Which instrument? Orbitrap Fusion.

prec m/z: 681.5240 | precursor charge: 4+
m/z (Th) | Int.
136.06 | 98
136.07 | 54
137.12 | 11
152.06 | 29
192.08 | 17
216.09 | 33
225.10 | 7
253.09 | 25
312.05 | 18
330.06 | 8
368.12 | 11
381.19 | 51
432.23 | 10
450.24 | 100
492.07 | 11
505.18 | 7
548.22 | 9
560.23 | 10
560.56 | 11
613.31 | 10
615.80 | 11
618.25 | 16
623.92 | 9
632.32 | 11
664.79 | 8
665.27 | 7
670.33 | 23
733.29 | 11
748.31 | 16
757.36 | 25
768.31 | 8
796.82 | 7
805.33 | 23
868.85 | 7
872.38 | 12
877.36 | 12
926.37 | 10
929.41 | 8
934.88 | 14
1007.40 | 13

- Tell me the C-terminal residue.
  Lysine, symbol K.

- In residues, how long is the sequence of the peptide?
  The peptide is 23 residues long.

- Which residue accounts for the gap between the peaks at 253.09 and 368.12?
  The step is 115.03; aspartate (D) has residue mass 115.03 and matches it.

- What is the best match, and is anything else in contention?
  * DHDHLDNHR[Label:13C(6)15N(4)]ESENSGDSGYPS[Phospho]EK[Label:13C(6)15N(2)] (prob. 0.99)

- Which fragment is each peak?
  136.07 imm Y
137.12 y(1)-H2O
225.10 a(2)
253.09 b(2)
368.12 b(3)
450.24 y(4)-H3PO4
505.18 b(4)
548.22 y(4)
613.31 y(5)-H3PO4
670.33 y(6)-H3PO4
733.29 b(6)
748.31 b(12)^2+
757.36 y(7)-H3PO4
768.31 y(6)
796.82 b(13)-NH3^2+
805.33 b(13)^2+
868.85 b(15)-NH3^2+
872.38 y(8)-H3PO4
877.36 b(15)^2+
926.37 b(16)-NH3^2+
929.41 y(9)-H3PO4
934.88 b(16)^2+

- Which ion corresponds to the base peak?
  At m/z 450.24 the ion is y(4)-H3PO4, which denotes the last 4 residues (PSEK), charge 1+ after loss of phosphoric acid.

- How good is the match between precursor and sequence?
  The mass error is +0.8 ppm, as the calculated m/z is 681.5235.

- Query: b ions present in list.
  b2, b3, b4, b6, b12, b13, b15 and b16.

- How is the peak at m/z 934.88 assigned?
  It is b(16)^2+ at m/z 934.88: the first 16 residues (DHDHLDNHRESENSGD), charge 2+.